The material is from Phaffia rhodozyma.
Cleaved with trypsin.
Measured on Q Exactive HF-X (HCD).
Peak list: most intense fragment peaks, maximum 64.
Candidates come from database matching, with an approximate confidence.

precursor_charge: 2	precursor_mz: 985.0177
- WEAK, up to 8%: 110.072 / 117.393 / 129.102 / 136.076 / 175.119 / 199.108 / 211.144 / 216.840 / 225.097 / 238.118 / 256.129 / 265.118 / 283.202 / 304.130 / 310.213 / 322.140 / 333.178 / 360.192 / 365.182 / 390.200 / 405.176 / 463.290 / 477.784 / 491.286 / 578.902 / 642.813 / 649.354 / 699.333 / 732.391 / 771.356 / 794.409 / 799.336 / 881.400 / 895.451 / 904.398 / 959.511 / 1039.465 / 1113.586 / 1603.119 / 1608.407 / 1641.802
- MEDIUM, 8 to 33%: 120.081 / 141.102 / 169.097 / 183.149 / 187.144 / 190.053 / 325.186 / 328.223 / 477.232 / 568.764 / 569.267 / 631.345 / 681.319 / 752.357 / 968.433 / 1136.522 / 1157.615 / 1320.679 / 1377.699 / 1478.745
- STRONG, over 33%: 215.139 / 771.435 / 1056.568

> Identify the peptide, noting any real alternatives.
  TLLYTGYTPSTPPTSTIR (very high)

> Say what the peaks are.
175.119 [y1] | 771.435 [y7] | 959.511 [y9] | 1056.568 [y10] | 1157.615 [y11] | 1320.679 [y12] | 1377.699 [y13] | 1478.745 [y14] | 1641.802 [y15] | 215.139 [b2] | 328.223 [b3] | 491.286 [b4] | 649.354 [b6] | 310.213 [b3-H2O] | 631.345 [b6-H2O] | 794.409 [b7-H2O] | 895.451 [b8-H2O] | 187.144 [a2] | 463.290 [a4] | 199.108 [TP internal] | 265.118 [YT internal] | 304.130 [YTG-H2O internal] | 322.140 [YTG internal] | 136.076 [immonium Y]

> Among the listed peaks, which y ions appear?
y1, y7, y9, y10, y11, y12, y13, y14 and y15.

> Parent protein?
Phospholipid/glycerol acyltransferase domain-containing protein (A0A0F7SQS0), residues 207 to 224.